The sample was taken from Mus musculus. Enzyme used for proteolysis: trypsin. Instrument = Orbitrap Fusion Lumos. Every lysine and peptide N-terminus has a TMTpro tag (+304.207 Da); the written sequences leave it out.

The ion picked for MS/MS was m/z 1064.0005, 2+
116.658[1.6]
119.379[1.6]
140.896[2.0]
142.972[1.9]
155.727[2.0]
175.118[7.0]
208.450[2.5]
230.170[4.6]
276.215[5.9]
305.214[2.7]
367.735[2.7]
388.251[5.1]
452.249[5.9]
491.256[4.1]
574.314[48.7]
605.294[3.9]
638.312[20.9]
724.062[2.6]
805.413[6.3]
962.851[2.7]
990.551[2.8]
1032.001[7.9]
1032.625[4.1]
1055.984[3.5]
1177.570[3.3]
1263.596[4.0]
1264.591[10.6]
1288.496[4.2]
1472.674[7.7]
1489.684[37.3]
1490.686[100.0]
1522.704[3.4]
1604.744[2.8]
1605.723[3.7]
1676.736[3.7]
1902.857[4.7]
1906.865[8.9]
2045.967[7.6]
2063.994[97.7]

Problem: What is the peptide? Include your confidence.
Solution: M[+15.9949]ADPESNQETVNSSAAR
Confidence in the match: 0.99

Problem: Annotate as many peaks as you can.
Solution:
b(3)-CH4SO: 574.314
y(14): 1489.684
b(3): 638.312
prec-CH4SO++: 1032.001
y(1): 175.118
y(8): 805.413
b(1): 452.249
y(5): 491.256
y(12): 1263.596
y(6): 605.294
b(11): 1522.704
intact tag: 305.214